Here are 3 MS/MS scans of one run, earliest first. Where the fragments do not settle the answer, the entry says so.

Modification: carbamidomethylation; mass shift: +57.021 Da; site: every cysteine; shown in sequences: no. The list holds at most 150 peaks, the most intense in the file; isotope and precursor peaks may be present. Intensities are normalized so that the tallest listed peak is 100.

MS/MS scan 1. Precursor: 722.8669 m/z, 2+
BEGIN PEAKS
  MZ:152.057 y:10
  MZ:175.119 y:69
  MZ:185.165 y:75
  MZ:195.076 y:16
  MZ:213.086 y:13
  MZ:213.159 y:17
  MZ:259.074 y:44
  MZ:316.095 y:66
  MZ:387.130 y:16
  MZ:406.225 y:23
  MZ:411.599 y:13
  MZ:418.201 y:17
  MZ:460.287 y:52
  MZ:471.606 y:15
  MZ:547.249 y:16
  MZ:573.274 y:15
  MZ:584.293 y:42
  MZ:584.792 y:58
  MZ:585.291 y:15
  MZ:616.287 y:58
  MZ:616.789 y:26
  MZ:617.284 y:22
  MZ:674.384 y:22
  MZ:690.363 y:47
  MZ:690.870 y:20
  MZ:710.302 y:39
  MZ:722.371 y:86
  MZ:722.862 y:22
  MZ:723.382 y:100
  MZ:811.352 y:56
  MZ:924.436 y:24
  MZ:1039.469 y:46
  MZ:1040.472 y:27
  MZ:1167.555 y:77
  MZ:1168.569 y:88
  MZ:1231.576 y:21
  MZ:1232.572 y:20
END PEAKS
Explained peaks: 175.119 -> y1 | 460.287 -> y4 | 674.384 -> y6 | 406.225 -> y7++ | 1231.576 -> y11 | 616.287 -> y11++ | 213.159 -> b2 | 1168.569 -> b11 | 584.792 -> b11++ | 584.293 -> y11-CH4SO++ | 185.165 -> a2 | 690.363 -> precursor-CH4SO++ | 722.371 -> precursor++ | 585.291 -> b11++ isotope | 616.789 -> y11++ isotope | 690.870 -> precursor-CH4SO++ isotope | 1232.572 -> y11 isotope
Peptide candidates:
1. VISGM(ox)EHVDAITR isolated at M+1 0.99
Molecular formula: C60H102N18O21S

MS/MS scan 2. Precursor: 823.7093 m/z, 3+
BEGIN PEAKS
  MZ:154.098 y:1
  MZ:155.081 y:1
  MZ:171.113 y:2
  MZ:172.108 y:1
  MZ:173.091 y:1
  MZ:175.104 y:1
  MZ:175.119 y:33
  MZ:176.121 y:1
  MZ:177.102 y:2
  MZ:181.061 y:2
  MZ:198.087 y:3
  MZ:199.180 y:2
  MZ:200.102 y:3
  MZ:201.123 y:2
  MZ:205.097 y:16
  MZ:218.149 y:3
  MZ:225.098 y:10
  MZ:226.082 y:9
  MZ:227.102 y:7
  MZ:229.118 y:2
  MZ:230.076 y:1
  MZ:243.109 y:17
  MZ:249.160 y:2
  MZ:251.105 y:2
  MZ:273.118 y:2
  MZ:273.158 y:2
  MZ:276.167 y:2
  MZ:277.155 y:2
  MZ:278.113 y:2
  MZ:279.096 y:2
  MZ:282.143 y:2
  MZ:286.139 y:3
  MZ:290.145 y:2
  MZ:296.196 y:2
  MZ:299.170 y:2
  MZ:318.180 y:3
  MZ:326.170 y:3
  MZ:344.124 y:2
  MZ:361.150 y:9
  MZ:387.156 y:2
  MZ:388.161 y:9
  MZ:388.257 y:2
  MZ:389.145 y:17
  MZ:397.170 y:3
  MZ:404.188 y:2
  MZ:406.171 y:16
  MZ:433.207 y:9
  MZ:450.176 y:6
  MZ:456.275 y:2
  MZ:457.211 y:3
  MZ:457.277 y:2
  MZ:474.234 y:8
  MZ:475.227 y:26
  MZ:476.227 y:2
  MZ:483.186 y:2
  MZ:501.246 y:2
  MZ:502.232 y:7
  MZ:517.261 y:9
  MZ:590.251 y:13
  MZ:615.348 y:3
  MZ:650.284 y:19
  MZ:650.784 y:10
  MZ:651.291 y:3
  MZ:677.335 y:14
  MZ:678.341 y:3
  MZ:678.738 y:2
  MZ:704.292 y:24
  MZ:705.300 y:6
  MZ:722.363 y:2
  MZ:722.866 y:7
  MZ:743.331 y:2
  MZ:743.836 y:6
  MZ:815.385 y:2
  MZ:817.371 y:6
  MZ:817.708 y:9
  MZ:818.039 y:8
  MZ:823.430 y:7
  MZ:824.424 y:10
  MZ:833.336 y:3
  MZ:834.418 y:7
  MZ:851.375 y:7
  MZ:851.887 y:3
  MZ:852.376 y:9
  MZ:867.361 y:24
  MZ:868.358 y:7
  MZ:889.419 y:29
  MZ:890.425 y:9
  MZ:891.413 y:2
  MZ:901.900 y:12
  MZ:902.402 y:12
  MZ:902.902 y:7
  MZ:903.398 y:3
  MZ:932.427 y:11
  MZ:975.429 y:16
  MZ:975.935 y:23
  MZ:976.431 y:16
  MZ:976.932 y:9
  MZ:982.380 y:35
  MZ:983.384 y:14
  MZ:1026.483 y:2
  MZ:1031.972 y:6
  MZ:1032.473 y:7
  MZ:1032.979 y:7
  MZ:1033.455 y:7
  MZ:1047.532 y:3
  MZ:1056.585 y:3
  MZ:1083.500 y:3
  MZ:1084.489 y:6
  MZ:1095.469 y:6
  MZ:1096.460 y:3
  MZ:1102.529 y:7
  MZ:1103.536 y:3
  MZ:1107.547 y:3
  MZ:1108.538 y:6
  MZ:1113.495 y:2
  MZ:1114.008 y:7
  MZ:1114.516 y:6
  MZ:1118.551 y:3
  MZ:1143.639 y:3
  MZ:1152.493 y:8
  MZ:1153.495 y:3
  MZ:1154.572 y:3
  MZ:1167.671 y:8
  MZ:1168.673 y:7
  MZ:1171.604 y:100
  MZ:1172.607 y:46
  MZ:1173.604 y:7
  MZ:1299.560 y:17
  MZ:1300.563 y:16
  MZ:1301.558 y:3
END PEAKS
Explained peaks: 175.119 -> y1 | 290.145 -> y2 | 450.176 -> y3 | 677.335 -> y5 | 889.419 -> y7 | 1026.483 -> y8 | 1083.500 -> y9 | 1299.560 -> y11 | 650.284 -> y11++ | 743.331 -> y13++ | 851.375 -> y15++ | 901.900 -> y16++ | 975.429 -> y17++ | 1031.972 -> y18++ | 1113.495 -> y19++ | 243.109 -> b2 | 406.171 -> b3 | 273.118 -> y2-NH3 | 225.098 -> b2-H2O | 226.082 -> b2-NH3 | 388.161 -> b3-H2O | 389.145 -> b3-NH3 | 501.246 -> b4-H2O | 502.232 -> b4-NH3 | 817.371 -> precursor-H2O+++ | 176.121 -> y1 isotope | 650.784 -> y11++ isotope | 651.291 -> y11++ 2nd isotope | 678.341 -> y5 isotope | 743.836 -> y13++ isotope | 817.708 -> precursor-H2O+++ isotope | 818.039 -> precursor-H2O+++ 2nd isotope | 890.425 -> y7 isotope | 902.402 -> y16++ isotope | 902.902 -> y16++ 2nd isotope | 903.398 -> y16++ 3rd isotope | 975.935 -> y17++ isotope | 976.431 -> y17++ 2nd isotope | 976.932 -> y17++ 3rd isotope | 1032.473 -> y18++ isotope | 1032.979 -> y18++ 2nd isotope | 1300.563 -> y11 isotope | 1301.558 -> y11 2nd isotope
Peptide candidates:
1. QNYIFTSESVSEGHPDKVCDR isolated at M+1 0.99
Molecular formula: C104H158N30O38S

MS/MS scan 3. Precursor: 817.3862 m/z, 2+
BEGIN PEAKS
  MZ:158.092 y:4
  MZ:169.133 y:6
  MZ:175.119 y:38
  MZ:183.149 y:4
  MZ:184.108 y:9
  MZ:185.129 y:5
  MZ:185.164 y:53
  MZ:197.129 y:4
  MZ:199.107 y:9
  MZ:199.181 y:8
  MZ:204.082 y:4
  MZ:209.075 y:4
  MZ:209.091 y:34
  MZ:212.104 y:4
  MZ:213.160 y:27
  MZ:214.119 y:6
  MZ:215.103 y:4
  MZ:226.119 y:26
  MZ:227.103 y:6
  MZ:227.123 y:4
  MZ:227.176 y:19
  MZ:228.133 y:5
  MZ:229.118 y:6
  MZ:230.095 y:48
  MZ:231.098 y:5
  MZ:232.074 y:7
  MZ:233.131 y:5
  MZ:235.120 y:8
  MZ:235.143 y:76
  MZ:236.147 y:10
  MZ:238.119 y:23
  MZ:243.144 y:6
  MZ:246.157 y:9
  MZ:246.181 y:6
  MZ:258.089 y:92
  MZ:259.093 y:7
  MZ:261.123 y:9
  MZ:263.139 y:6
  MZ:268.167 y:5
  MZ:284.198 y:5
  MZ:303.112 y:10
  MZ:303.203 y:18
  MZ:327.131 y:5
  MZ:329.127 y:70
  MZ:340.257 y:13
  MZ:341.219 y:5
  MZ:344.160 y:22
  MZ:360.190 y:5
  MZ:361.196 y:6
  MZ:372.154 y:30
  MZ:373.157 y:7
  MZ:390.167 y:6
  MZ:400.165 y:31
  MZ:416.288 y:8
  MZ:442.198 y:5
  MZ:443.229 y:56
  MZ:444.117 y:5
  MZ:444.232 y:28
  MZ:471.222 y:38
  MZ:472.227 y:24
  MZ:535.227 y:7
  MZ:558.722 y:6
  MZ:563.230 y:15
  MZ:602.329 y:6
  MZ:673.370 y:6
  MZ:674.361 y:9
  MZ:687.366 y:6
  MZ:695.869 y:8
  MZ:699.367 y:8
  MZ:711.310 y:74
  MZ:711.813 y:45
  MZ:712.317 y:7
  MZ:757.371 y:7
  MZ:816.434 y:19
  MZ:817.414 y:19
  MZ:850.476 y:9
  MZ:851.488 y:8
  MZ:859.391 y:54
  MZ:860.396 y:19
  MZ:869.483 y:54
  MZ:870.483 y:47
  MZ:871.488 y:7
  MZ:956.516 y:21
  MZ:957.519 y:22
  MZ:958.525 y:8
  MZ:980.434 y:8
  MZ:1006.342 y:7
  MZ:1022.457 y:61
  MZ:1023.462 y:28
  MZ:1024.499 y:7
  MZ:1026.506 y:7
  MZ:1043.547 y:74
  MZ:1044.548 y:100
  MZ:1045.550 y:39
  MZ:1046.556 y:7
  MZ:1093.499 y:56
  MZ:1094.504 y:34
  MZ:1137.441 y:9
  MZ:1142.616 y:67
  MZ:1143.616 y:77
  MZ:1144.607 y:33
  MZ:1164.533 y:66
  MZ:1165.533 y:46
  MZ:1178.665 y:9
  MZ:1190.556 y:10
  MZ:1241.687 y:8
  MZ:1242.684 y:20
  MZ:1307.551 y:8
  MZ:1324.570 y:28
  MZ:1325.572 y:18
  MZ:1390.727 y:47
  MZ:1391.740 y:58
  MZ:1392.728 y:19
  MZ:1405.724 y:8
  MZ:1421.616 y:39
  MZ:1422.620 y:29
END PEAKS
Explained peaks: 246.181 -> y2 | 303.203 -> y3 | 416.288 -> y4 | 699.367 -> y7 | 859.391 -> y8 | 1022.457 -> y9 | 1093.499 -> y10 | 1164.533 -> y11 | 1324.570 -> y12 | 1421.616 -> y13 | 711.310 -> y13++ | 213.160 -> b2 | 1307.551 -> y12-NH3 | 757.371 -> b7-H2O | 185.164 -> a2 | 303.112 -> internal CAA | 329.127 -> internal PCA | 400.165 -> internal PCAA | 444.117 -> internal CN(-nh3)GE | 563.230 -> internal PCAAY | 711.813 -> y13++ isotope | 712.317 -> y13++ 2nd isotope | 860.396 -> y8 isotope | 1023.462 -> y9 isotope | 1094.504 -> y10 isotope | 1165.533 -> y11 isotope | 1325.572 -> y12 isotope | 1422.620 -> y13 isotope
Peptide candidates:
1. VLPCAAYCN(-nh3)GELGVK 0.70

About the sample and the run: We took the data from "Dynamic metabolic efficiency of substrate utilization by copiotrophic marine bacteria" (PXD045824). Organisms in this study: Alteromonas macleodii and Ruegeria pomeroyi DSS-3. Experimental condition: strain: DSS-3; material: cells; medium: acetate. Proteins were cut into peptides with trypsin. MS instrument: Orbitrap Fusion.